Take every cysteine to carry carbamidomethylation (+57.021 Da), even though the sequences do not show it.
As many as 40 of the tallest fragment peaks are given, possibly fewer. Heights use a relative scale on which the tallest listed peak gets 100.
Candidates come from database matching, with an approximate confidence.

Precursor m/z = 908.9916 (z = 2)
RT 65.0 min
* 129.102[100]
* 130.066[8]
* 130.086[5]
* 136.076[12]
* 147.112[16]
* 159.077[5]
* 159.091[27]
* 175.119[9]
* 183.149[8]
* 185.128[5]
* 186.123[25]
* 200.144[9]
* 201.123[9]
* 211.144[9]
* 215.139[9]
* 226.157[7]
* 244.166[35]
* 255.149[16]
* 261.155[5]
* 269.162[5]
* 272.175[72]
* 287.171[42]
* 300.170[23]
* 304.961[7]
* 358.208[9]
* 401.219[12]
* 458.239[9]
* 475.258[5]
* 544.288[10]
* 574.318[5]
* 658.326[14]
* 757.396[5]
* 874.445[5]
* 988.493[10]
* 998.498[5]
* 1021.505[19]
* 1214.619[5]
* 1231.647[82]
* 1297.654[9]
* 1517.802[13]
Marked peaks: 147.112: y1; 244.166: y2; 358.208: y3; 544.288: y4; 658.326: y5; 757.396: y6; 1021.505: y8; 1231.647: y10; 1517.802: y13; 300.170: b2; 401.219: b3; 458.239: b4; 129.102: y1-H2O; 130.086: y1-NH3; 226.157: y2-H2O; 1214.619: y10-NH3; 272.175: a2; 159.077: internal TG; 183.149: internal PL-CO; 186.123: internal GK; 211.144: internal PL; 215.139: internal IT; 269.162: internal TGK-H2O; 287.171: internal TGK; 475.258: internal PLTY; 574.318: internal PLTYV; 136.076: immonium Y; 159.091: immonium W
Sequences that fit:
  WITGKPLTYVNWNPK: high
Modified residues: none
Mass error: +0.8 ppm
Bonds covered: 11 of 14
Taxon: Dreissena polymorpha
Stretches of unproven order: W1-I2, P6-L7, T8-Y9

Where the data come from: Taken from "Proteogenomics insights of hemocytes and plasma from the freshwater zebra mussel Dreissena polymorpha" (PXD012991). The sample derives from Dreissena polymorpha. The digestion used trypsin. Data acquired on Q Exactive.